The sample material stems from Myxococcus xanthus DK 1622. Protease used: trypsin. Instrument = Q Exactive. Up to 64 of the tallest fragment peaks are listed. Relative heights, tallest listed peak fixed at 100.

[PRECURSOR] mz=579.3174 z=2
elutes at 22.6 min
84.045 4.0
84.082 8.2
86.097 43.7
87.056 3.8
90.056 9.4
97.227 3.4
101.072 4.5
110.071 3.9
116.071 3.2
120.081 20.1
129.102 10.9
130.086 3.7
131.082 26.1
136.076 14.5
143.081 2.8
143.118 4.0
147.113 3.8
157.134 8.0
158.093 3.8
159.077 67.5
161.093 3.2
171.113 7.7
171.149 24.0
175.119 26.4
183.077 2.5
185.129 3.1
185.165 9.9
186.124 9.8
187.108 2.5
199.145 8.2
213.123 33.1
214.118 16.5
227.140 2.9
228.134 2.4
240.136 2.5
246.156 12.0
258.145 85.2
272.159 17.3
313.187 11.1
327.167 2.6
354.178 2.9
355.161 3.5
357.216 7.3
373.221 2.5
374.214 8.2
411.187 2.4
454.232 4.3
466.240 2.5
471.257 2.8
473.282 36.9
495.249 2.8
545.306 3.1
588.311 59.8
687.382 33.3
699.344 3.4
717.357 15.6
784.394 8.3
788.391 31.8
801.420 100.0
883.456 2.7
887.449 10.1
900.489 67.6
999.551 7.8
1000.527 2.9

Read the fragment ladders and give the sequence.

Precursor m/z 579.3174 at 2+ works out to 1156.620 Da neutral mass.

y series (read from the C-terminus; start 19.018, water plus a proton):
y1 175.119: +156.101 = R
y2 246.156: +71.037 = A
y3 374.214: +128.058 = Q
y4 473.282: +99.068 = V
y5 588.311: +115.029 = D
y6 687.382: +99.071 = V
y7 801.420: +114.038 = N
y8 900.489: +99.069 = V
y9 999.551: +99.062 = V
Intact peptide (MH+) less the final y ion: 158.08 = tentatively A + S, or G + T, order unknown

Reading the b ions from the N-terminus, with a proton (1.007) as the start:
b2 159.077: +158.070 = tentatively A + S, or G + T, order unknown
b3 258.145: +99.068 = V
b4 357.216: +99.071 = V
b5 471.257: +114.041 = N

Putting the steps together: <158.070>VVNVDVQAR. This is not a full sequence.

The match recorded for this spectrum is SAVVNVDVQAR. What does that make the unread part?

158.070 Da is SA, whose residues add up to 158.069.
The peptide's calculated mass is 1156.620 Da.

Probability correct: 0.99
Peaks accounted for:
y7 801.420
b3 258.145
y8 900.489
b2 159.077
y5 588.311
y4 473.282
y6 687.382
y1 175.119
a2 131.082
int VV-CO 171.149
int VN 214.118
y2 246.156
int VVN 313.187
int VN-CO 186.124
y7-NH3 784.394
int VV 199.145
y3 374.214
y9 999.551
int AV 171.113
b4 357.216
immonium Q 101.072
b5-NH3 454.232
immonium Q-NH3 84.045
int AV-CO 143.118
y1-NH3 158.093
immonium N 87.056
b5 471.257
y8-NH3 883.456
b3-H2O 240.136
int VQ 228.134
Probably co-isolated: SALVAGDEQLR [z=2] - b3 272.159, y4 545.306, y6 717.357, y7 788.391